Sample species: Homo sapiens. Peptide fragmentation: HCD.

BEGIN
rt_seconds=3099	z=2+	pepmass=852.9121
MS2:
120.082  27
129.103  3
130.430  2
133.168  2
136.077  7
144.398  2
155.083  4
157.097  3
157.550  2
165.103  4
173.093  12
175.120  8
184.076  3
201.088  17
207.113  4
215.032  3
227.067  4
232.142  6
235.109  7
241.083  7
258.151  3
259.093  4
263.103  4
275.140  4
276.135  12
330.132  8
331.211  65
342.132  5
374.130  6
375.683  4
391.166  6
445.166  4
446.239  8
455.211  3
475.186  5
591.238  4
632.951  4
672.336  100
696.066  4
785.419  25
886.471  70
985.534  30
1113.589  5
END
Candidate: AEEDFQVTLPEDVGR (0.99)
Monoisotopic mass: 1703.8002 Da
Error: +5.5 ppm
Matched intensity: 85%
Bonds covered: 11 of 14
Species: Homo sapiens
Matched peaks:
y6: 672.336
y8: 886.471
y3: 331.211
y9: 985.534
Imm-F: 120.082
y7: 785.419
b2: 201.088
a2: 173.093
internal FQ: 276.135
y4: 446.239
b3: 330.132
y1: 175.120
internal EE-H2O: 241.083
internal DF-CO: 235.109
internal DFQ: 391.166
y2: 232.142
internal PED: 342.132
y10: 1113.589
internal EE: 259.093
internal DF: 263.103
internal VG-CO: 129.103
internal VG: 157.097